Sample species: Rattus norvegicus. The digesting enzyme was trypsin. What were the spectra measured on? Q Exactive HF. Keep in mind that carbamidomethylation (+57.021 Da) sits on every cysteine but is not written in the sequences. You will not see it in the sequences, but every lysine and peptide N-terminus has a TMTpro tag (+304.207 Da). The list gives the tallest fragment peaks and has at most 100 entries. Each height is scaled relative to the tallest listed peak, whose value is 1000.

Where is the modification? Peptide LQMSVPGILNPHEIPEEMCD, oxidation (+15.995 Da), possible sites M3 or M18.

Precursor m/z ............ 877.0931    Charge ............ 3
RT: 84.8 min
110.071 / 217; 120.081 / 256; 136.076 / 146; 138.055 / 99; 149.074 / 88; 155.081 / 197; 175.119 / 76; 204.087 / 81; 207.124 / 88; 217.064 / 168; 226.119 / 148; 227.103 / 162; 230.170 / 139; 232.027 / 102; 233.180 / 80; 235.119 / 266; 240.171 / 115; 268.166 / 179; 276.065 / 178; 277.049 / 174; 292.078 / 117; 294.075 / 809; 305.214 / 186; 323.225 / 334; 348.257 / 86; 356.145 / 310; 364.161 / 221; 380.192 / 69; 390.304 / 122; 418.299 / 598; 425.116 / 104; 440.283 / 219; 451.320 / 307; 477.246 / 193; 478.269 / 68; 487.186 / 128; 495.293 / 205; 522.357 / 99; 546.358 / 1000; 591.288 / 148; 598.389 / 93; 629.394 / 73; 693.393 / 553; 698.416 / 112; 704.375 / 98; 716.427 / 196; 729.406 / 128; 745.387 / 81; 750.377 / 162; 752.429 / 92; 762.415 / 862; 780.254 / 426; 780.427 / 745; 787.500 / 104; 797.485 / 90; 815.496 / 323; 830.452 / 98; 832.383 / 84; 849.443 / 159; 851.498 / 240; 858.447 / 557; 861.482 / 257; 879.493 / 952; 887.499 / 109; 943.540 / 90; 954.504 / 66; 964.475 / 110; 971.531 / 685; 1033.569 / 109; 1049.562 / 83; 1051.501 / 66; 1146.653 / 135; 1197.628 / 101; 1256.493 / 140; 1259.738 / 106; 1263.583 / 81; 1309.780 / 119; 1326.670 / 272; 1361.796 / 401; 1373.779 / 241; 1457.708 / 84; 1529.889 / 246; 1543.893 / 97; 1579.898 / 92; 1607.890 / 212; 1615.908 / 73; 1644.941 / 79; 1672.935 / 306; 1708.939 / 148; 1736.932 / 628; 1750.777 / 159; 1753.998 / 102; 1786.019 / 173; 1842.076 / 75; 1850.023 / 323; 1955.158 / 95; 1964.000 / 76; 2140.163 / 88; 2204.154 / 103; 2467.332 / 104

A modification at M3 accounts for b(4) at 780.427, b(5) at 879.493 and b(13) at 1736.932, whereas one at M18 does not. It sits on M3: LQM(ox)SVPGILNPHEIPEEMCD.

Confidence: 0.99
Peak assignments: 110.071: immonium H | 155.081: internal PG | 207.124: internal PH-CO | 227.103: internal PE | 235.119: internal PH | 268.166: internal PGI | 276.065: y(2)-H2O | 292.078: internal MC | 294.075: y(2) | 305.214: cleaved tag | 356.145: internal PEE | 364.161: internal PHE | 380.192: internal HEI | 390.304: a(1) | 418.299: b(1) | 425.116: y(3) | 477.246: internal PHEI | 487.186: internal PEEM | 495.293: internal PGILN | 546.358: b(2) | 629.394: b(3)-CH4SO | 693.393: b(3) | 716.427: b(4)-CH4SO | 752.429: a(4) | 762.415: b(4)-H2O | 780.254: y(6) | 780.427: b(4) | 815.496: b(5)-CH4SO | 851.498: a(5) | 861.482: b(5)-H2O | 879.493: b(5) | 1033.569: b(7) | 1146.653: b(8) | 1256.493: y(10) | 1259.738: b(9) | 1309.780: b(10)-CH4SO | 1373.779: b(10) | 1543.893: b(12)-CH4SO | 1579.898: a(12) | 1607.890: b(12) | 1672.935: b(13)-CH4SO | 1708.939: a(13) | 1736.932: b(13) | 1750.777: y(15) | 1786.019: b(14)-CH4SO | 1850.023: b(14)